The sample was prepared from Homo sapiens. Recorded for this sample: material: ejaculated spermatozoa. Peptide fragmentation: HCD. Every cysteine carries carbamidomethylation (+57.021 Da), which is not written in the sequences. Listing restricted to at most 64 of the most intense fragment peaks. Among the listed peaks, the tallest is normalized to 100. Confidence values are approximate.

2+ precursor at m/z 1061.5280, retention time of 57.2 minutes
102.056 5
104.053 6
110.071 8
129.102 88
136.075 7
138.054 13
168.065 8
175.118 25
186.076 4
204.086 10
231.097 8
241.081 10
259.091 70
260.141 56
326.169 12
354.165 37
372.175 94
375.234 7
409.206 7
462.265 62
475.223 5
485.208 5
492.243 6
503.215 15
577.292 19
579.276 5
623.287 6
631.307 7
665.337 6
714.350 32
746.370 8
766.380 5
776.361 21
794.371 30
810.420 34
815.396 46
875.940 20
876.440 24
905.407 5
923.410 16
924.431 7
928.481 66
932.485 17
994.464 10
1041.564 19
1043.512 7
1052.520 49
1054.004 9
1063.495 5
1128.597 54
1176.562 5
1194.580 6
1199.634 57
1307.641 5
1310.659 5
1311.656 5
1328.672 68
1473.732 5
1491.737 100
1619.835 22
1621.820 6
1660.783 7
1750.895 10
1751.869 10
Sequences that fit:
* EEIMKYEASILTHDSSIR | very high
Modified residues: none
Chemical formula: C91H148N24O32S
Monoisotopic mass: 2121.0412 Da
Mass error: +0.1 ppm
Bond coverage: 15 of 17
Source protein: Fibrinogen gamma chain (FGG, P02679)
Organism: Homo sapiens
Stretches of unproven order: S16-I17
Marked peaks: 102.056 = a1, 104.053 = immonium M, 110.071 = immonium H, 136.075 = immonium Y, 175.118 = y1, 231.097 = a2, 241.081 = b2-H2O, 259.091 = b2, 260.141 = internal-MK, 354.165 = b3-H2O, 372.175 = b3, 375.234 = y3, 462.265 = y4, 475.223 = a4, 485.208 = b4-H2O, 492.243 = internal-KYEA, 503.215 = b4, 577.292 = y5, 631.307 = b5, 714.350 = y6, 746.370 = y13++, 766.380 = a6, 776.361 = b6-H2O, 794.371 = b6, 810.420 = y14++, 815.396 = y7, 875.940 = y15++, 876.440 = y15++ iso1, 905.407 = b7-H2O, 923.410 = b7, 928.481 = y8, 932.485 = y16++, 1041.564 = y9, 1052.520 = precursor-H2O++, 1128.597 = y10, 1176.562 = b10-H2O, 1199.634 = y11, 1307.641 = b11, 1310.659 = y12-H2O, 1311.656 = y12-NH3, 1328.672 = y12, 1473.732 = y13-H2O, 1491.737 = y13, 1619.835 = y14, 1660.783 = b14